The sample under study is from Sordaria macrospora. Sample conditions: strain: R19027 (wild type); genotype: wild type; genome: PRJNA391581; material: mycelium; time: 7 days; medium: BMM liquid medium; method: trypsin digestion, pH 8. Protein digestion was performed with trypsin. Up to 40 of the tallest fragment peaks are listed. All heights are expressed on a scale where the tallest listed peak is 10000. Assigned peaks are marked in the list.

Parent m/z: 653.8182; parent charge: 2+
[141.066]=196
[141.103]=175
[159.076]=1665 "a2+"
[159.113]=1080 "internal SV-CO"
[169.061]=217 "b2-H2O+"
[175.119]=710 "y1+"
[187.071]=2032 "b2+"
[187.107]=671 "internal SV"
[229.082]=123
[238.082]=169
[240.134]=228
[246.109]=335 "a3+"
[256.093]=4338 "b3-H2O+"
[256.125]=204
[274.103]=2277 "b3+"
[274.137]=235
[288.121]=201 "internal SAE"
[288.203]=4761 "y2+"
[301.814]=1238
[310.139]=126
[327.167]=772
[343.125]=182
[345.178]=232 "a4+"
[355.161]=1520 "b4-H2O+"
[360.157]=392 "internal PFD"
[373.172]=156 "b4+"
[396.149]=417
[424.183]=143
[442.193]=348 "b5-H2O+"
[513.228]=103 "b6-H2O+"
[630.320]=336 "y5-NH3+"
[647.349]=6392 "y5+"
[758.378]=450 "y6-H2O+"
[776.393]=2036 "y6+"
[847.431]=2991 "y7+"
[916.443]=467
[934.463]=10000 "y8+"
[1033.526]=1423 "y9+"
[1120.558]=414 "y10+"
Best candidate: DASVSAEPFDIR
Probability correct: 99%
Error: +1.3 ppm
Intensity explained: 91%
From protein: HECT-type E3 ubiquitin transferase (SMACR_06263, A0A8S8ZDN5)
Taxon: Sordaria macrospora
Neutral mass: 1305.622 Da
Residues whose order the peaks leave open: D1-A2, P8-D10